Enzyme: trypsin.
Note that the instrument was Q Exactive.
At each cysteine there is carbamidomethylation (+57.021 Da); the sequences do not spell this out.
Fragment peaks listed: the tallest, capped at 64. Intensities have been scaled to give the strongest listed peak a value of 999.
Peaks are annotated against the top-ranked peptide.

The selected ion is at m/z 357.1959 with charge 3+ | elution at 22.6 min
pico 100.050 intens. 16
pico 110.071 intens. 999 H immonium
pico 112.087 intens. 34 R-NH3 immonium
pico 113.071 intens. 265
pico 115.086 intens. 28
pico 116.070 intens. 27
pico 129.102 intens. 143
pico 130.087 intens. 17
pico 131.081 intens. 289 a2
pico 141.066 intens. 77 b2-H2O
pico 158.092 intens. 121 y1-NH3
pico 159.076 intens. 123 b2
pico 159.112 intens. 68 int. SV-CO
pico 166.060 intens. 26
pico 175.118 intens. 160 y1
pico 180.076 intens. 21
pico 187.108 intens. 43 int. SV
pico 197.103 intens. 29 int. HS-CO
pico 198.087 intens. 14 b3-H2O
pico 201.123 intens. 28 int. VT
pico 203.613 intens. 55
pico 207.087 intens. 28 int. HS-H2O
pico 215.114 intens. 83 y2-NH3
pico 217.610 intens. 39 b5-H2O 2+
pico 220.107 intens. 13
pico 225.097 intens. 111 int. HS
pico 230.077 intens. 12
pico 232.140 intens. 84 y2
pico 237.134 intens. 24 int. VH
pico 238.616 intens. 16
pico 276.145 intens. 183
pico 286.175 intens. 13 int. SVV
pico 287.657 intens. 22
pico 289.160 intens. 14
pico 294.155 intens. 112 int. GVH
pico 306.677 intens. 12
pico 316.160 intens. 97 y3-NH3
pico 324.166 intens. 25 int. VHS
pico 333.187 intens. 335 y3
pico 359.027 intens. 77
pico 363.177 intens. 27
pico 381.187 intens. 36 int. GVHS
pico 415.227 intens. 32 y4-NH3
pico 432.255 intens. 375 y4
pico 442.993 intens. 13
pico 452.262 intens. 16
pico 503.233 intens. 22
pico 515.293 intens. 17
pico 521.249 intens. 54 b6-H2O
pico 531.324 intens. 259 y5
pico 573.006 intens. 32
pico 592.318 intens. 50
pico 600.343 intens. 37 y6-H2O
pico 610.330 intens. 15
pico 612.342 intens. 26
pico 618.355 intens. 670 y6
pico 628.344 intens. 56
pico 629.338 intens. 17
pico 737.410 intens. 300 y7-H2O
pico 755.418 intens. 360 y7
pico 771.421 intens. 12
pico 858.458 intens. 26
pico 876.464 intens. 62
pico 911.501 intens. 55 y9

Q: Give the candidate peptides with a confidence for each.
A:
1. GTGVHSVVTGR [almost certain]